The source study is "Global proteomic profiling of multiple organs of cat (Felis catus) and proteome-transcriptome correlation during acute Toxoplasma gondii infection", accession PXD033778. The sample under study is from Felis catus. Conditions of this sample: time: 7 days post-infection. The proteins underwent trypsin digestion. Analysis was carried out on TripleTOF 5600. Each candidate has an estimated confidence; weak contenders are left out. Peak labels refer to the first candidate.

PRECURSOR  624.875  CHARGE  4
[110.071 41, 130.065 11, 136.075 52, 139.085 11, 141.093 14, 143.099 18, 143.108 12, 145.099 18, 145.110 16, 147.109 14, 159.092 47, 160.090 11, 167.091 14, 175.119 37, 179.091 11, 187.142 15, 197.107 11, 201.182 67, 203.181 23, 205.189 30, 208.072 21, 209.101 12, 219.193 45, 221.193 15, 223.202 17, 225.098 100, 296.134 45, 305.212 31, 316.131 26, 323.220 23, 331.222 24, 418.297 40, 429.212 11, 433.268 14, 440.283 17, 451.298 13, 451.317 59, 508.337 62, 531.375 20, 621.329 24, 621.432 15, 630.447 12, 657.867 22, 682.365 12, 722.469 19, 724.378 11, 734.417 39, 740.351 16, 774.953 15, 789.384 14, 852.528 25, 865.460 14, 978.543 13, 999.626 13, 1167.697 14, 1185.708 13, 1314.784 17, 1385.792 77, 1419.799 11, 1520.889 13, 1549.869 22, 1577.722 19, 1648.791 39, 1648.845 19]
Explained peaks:
y1 +K[+304.2054]	451.32
y2 +G	508.34
y3 +L	621.43
y4 +T	722.47
b2 +[+304.2054]-K[+304.2054]D	852.53
b3 +F	999.63
b5 +VS	1185.71
b6(2+) +E	657.87
b7 +A	1385.79
b5-H2O	1167.70
Imm-Y	136.08
cleaved tag	305.21
First choice: [+304.2054]-K[+304.2054]DFVSEAYLITLGK[+304.2054]
Probability: 75%
Other contenders: [+304.2054]-K[+304.2054]DFVSEAYLLTLGK[+304.2054] (prob. 25%)
The I/L forms fit the peaks equally well.
Neutral mass: 2495.471 Da